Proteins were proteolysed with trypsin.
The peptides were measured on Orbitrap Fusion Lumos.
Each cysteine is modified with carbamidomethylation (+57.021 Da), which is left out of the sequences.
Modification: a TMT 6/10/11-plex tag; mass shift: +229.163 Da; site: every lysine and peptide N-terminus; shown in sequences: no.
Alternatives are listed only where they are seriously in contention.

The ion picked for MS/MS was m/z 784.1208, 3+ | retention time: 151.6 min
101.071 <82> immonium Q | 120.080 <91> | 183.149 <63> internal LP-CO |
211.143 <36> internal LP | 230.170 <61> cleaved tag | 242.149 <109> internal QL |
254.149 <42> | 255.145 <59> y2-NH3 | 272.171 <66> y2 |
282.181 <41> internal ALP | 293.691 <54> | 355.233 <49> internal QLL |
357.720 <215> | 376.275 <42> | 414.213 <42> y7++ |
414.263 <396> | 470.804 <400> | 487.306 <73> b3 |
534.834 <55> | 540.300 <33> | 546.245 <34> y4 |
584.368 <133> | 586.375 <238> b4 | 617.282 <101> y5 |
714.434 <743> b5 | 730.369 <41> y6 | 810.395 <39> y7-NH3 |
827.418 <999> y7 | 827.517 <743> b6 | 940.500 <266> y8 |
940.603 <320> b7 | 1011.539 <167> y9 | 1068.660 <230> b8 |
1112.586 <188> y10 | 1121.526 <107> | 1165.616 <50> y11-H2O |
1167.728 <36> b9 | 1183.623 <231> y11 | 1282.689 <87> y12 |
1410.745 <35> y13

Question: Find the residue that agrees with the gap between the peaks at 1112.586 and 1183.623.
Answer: Gap of 71.037 observed, consistent with residue mass 71.037 for alanine (A).

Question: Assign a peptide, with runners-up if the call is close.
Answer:
  VTGVQLLQVATALPIACNPR (99%)

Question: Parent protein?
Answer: AB hydrolase-1 domain-containing protein (EPHX2, A0ABI7ZL20), residues 215 to 234.

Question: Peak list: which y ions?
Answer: y2, y4, y5, y6, y7, y8, y9, y10, y11, y12 and y13.

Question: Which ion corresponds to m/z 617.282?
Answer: The annotation at m/z 617.282 is y5, which stands for the last 5 residues (ACNPR), charge 1+.

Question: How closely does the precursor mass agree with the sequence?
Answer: The calculated m/z equals 784.1208; accordingly, the error equals 0.0 ppm.